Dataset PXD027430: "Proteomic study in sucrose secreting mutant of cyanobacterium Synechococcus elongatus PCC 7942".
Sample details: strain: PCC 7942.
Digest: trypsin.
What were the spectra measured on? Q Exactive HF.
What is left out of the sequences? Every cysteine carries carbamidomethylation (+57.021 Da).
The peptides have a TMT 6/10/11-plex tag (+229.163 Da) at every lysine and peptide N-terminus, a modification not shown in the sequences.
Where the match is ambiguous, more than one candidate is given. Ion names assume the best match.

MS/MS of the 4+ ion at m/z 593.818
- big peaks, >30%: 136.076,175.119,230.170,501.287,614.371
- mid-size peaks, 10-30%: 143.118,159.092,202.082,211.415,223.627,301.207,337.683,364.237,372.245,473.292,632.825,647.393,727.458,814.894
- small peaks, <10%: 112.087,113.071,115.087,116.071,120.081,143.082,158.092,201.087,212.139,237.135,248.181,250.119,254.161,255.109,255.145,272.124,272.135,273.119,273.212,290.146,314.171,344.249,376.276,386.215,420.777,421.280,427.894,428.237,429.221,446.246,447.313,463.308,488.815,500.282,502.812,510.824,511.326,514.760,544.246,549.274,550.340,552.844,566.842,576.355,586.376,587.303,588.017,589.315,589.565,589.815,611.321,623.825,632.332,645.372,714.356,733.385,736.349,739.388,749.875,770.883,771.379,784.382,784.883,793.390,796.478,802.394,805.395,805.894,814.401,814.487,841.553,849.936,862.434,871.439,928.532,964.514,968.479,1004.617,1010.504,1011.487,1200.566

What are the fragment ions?
R-NH3 immonium at 112.087, Y immonium at 136.076, y1-NH3 at 158.092, y1 at 175.119, int(AE) at 201.087, int(SN) at 202.082, y3++ at 223.627, whole tag at 230.170, int(PR) at 254.161, y2-H2O at 272.135, y2-NH3 at 273.119, a1 at 273.212, y2 at 290.146, b1 at 301.207, int(AEL) at 314.171, y5++ at 337.683, a2 at 344.249, b2 at 372.245, y10+++ at 427.894, y3-H2O at 428.237, y3-NH3 at 429.221, y3 at 446.246, a3 at 473.292, b3 at 501.287, y8++ at 514.760, y4-NH3 at 544.246, y13+++ at 549.274, a4 at 586.376, precursor-H2O++++ at 589.315, precursor-NH3++++ at 589.565, precursor-NH3++++ M+1 at 589.815, b4 at 614.371, y10-H2O++ at 632.332, y10-NH3++ at 632.825, y11-NH3++ at 714.356, b5 at 727.458, b17+++ at 733.385, y12-H2O++ at 770.883, y12-NH3++ at 771.379, b6-H2O at 796.478, y13-H2O++ at 814.401, b6 at 814.487, y13-NH3++ at 814.894, y14-NH3++ at 871.439, b7 at 928.532, y8-H2O at 1010.504, y8-NH3 at 1011.487

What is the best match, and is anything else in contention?
AAELLSNYPRPQEIDRDR
Conf.: 99%